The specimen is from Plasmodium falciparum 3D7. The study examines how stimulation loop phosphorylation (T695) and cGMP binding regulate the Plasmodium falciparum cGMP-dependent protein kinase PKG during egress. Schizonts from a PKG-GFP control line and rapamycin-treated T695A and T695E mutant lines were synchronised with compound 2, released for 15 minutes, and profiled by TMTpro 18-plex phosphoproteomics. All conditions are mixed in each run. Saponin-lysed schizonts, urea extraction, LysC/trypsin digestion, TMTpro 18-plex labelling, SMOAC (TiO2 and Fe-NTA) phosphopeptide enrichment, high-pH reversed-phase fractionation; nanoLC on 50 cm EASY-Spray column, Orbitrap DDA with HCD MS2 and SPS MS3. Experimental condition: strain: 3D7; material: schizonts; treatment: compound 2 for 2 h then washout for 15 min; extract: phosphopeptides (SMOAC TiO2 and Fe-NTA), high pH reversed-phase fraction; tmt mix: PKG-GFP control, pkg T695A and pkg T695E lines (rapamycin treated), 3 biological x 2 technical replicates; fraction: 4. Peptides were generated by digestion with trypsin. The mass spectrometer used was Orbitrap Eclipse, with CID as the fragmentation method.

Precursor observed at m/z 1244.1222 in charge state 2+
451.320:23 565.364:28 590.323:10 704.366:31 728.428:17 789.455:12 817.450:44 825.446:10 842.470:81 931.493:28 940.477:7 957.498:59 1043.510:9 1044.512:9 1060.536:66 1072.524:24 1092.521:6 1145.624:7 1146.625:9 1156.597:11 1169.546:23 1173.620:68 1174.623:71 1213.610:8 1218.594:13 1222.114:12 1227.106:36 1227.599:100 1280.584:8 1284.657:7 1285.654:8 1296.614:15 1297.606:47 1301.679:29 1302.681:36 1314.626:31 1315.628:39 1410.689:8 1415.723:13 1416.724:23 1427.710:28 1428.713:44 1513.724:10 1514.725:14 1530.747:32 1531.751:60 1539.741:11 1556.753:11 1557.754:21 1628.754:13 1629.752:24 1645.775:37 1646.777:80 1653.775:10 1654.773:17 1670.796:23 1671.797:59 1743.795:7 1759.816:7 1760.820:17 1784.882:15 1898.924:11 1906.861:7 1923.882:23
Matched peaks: 451.32 y1, 565.36 y2, 590.32 b3, 704.37 b4, 728.43 y3, 789.46 a5, 817.45 b5, 825.45 y4-NH3, 842.47 y4, 931.49 b6, 940.48 y5-NH3, 957.50 y5, 1043.51 b7-NH3, 1044.51 b7-NH3 iso1, 1060.54 b7, 1072.52 y6, 1145.62 a8, 1146.63 a8 iso1, 1156.60 b8-NH3, 1169.55 y7-NH3, 1173.62 b8, 1174.62 b8 iso1, 1284.66 b9-NH3, 1285.65 b9-NH3 iso1, 1296.61 y8-H2O, 1297.61 y8-NH3, 1301.68 b9, 1302.68 b9 iso1, 1314.63 y8, 1315.63 y8 iso1, 1410.69 y9-NH3, 1415.72 b10, 1416.72 b10 iso1, 1427.71 y9, 1428.71 y9 iso1, 1513.72 b11-NH3, 1514.73 b11-NH3 iso1, 1530.75 b11, 1539.74 y10-NH3, 1556.75 y10, 1557.75 y10 iso1, 1628.75 b12-NH3, 1629.75 b12-NH3 iso1, 1645.78 b12, 1653.78 y11-NH3, 1654.77 y11-NH3 iso1, 1670.80 y11, 1759.82 b13
Match: [TMTpro]-GNNNINEIQNDDNYNK[TMTpro] [99%]
Molecular formula: C91[13C]14H165N27[15N]4O38
Intensity explained: 72%
Backbone bonds with an ion: 13 of 15
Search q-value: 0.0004
Species: Plasmodium falciparum
Measured neutral mass: 2486.230 Da
Residues whose order the peaks leave open: G1-N3